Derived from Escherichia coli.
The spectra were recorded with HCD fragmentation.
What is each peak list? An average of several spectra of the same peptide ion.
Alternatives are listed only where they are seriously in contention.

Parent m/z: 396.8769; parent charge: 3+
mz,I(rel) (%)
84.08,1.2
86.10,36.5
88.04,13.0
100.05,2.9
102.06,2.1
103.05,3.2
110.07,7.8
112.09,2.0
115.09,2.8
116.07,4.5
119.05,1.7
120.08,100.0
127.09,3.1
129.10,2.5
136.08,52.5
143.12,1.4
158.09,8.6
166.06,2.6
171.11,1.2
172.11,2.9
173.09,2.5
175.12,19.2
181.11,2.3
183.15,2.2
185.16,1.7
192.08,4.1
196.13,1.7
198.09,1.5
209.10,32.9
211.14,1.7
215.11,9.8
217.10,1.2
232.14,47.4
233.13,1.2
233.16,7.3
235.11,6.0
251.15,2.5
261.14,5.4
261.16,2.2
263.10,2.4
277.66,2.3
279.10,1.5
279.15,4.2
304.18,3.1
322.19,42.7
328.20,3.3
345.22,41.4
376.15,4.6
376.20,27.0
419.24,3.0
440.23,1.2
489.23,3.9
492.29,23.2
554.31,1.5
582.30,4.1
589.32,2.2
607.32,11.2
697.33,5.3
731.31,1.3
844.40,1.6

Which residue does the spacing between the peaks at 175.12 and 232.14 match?
Taking the difference yields 57.02, in agreement with glycine (G), residue mass 57.02.

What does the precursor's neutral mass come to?
Subtract 1.00728 from the m/z and multiply the result by 3: 1187.609 Da.

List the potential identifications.
AHLPYDFLGR
Confidence in the match: 0.99
Runners-up: none

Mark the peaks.
86.10	immonium L/I
88.04	immonium D
110.07	immonium H
112.09	immonium R-NH3
120.08	immonium F
136.08	immonium Y
143.12	int LG-CO
158.09	y_1-NH3
171.11	int LG
175.12	y_1
181.11	a_2
183.15	int LP-CO
209.10	b_2
211.14	int LP
215.11	y_2-NH3
232.14	y_2
233.16	int FL-CO
235.11	int DF-CO
251.15	int HL
261.16	int FL
263.10	int DF
279.10	int YD
304.18	b_3-H2O
322.19	b_3
328.20	y_3-NH3
345.22	y_3
376.15	int PYD
419.24	b_4
489.23	int LPYD
492.29	y_4
554.31	a_5
582.30	b_5
607.32	y_5
697.33	b_6
844.40	b_7

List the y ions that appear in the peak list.
y1, y2, y3, y4 and y5.

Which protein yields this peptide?
GMP synthase [glutamine-hydrolyzing] (guaA, P04079), residues 486 to 495.